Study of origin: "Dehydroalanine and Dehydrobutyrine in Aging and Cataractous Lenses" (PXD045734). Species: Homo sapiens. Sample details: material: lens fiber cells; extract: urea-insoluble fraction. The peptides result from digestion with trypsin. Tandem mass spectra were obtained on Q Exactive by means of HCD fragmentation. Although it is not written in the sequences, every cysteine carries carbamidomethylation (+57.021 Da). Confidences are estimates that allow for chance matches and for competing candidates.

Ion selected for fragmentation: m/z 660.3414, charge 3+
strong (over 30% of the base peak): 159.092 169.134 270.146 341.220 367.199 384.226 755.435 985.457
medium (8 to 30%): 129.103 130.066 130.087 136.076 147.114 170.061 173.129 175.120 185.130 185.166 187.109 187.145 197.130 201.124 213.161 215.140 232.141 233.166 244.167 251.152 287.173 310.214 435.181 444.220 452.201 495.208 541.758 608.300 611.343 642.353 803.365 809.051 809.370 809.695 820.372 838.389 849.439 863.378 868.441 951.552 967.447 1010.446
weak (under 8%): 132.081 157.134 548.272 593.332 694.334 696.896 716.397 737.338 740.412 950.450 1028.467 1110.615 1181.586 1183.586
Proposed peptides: no peptide assigned